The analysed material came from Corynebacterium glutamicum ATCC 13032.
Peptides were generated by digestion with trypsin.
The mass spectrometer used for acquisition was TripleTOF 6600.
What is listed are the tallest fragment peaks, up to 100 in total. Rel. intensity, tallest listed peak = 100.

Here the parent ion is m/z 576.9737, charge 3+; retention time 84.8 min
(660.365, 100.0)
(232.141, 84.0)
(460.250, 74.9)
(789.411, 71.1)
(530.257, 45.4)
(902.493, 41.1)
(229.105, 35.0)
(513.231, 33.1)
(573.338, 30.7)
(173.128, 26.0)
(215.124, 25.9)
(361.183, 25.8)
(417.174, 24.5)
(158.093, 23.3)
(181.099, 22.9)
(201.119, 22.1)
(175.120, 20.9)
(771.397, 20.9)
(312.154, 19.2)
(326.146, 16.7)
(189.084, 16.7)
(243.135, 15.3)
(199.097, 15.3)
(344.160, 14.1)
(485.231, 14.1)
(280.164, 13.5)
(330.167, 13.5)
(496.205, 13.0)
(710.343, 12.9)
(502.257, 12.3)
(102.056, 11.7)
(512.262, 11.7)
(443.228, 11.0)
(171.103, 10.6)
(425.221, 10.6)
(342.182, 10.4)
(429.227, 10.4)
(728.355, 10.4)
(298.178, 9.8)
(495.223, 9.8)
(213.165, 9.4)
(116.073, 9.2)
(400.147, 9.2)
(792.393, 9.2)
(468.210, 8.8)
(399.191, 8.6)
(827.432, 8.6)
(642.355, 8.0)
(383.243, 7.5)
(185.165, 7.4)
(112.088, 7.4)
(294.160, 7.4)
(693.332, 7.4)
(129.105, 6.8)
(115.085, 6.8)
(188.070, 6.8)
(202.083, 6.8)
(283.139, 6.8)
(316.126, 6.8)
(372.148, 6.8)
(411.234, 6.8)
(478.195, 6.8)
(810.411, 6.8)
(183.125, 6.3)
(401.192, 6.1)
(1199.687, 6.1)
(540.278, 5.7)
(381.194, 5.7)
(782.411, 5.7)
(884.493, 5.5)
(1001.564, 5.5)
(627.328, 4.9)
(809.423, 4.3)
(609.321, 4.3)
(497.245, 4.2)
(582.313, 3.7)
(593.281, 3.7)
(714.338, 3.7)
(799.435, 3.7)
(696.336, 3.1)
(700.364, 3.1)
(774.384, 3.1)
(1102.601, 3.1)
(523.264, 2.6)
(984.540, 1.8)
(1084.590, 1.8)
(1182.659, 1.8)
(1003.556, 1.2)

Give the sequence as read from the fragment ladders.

The precursor m/z of 576.9737 at charge 3+ translates to a neutral mass of 1727.899 Da.

y ions, from the C-terminus, starting at water plus a proton (19.018):
y1 175.120: +156.102 = R
y2 232.141: +57.021 = G
y3 361.183: +129.042 = E
y4 460.250: +99.067 = V
y5 573.338: +113.088 = L/I
y6 660.365: +87.027 = S
y7 789.411: +129.046 = E
y8 902.493: +113.082 = L/I
y9 1001.564: +99.071 = V
y10 1102.601: +101.037 = T
The whole peptide (MH+) lies 626.31 above the last y ion, matching a gap, not read here

b series read N-terminus first; origin at a proton (1.007):
b2 189.084: +188.077 = a gap (could be G + M, or S + T, in either order)
b4 417.174: +228.090 = a gap (could be M + P, or N + N, in either order)
b5 530.257: +113.083 = L/I
b7 728.355: +198.098 = a gap (could be P + T, in either order)
b8 827.432: +99.077 = V

The complement of y 1102.601 lies 97.06 from b 530.257: P

Result: <gap 188.077><gap 228.090>LPTVLESLVEGR, incomplete where a mass is shown. L stands for leucine or isoleucine, which have the same mass.

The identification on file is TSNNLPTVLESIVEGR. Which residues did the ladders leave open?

188.077: TS, 188.080 by calculation
228.090: NN, 228.086 by calculation
Peptide mass: 1727.905 Da (calculated).

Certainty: confident
Annotated peaks: {"y_1+": 175.120, "y_2+": 232.141, "y_3+": 361.183, "y_4+": 460.250, "y_5+": 573.338, "y_6+": 660.365, "y_7+": 789.411, "y_8+": 902.493, "y_9+": 1001.564, "y_10+": 1102.601, "y_11+": 1199.687, "b_2+": 189.084, "b_4+": 417.174, "b_5+": 530.257, "b_7+": 728.355, "b_8+": 827.432, "y_1-NH3+": 158.093, "y_3-NH3+": 344.160, "y_4-NH3+": 443.228, "y_6-H2O+": 642.355, "y_7-H2O+": 771.397, "y_8-H2O+": 884.493, "y_9-NH3+": 984.540, "y_10-H2O+": 1084.590, "y_11-NH3+": 1182.659, "b_4-NH3+": 400.147, "b_5-NH3+": 513.231, "b_7-H2O+": 710.343, "b_8-H2O+": 809.423, "b_8-NH3+": 810.411, "a_7+": 700.364, "a_8+": 799.435, "internal-SN": 202.083, "internal-LE": 243.135, "internal-PTV-H2O": 280.164, "internal-PTV": 298.178, "internal-LES-H2O": 312.154, "internal-SNN": 316.126, "internal-LES": 330.167, "imm(E)": 102.056, "imm(R-NH3)": 112.088}